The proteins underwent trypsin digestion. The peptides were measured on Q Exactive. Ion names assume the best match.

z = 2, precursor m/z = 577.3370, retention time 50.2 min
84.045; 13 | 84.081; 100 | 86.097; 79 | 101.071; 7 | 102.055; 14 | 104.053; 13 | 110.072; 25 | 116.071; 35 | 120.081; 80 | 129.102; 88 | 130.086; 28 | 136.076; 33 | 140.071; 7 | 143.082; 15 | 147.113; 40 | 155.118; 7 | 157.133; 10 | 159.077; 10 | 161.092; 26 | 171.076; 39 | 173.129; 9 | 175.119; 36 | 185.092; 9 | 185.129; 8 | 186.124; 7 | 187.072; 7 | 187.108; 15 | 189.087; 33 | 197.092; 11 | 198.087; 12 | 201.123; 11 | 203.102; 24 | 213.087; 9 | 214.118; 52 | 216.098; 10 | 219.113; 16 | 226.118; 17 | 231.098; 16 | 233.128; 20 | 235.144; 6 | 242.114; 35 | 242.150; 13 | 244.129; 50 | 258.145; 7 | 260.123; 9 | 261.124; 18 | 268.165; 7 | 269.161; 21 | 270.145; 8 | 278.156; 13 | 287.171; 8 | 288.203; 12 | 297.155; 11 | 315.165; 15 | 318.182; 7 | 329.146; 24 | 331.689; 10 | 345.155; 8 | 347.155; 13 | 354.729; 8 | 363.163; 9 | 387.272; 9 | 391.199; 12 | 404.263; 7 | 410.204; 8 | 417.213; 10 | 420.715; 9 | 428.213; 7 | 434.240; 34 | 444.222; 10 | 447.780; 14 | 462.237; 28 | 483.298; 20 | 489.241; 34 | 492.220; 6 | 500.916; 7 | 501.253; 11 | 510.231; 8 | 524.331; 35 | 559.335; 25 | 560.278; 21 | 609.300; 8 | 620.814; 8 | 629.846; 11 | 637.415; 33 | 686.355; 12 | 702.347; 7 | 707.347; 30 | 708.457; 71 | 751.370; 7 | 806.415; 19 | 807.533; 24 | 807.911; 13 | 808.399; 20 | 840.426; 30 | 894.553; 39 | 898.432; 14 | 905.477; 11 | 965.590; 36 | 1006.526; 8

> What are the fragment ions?
imm L/I: 86.10
imm H: 110.07
a2: 161.09
b2-18: 171.08
y1: 175.12
b2: 189.09
b3-18: 242.11
internal ASV: 258.15
b3: 260.12
y2: 288.20
b4-18: 329.15
b4: 347.16
y6^2+: 354.73
y3: 387.27
y7^2+: 404.26
b5-18: 428.21
y8^2+: 447.78
y9^2+: 483.30
y4: 524.33
y5: 637.42
y6: 708.46
y8: 894.55
y9: 965.59

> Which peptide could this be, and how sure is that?
STASVALHVLR, firm
Probably co-isolated: GGTVVGDHTVVFAGAGER (3+), giving b3 216.10, b4 315.17, y5 489.24, y6 560.28, y7 707.35, y8 806.42, y10 1006.53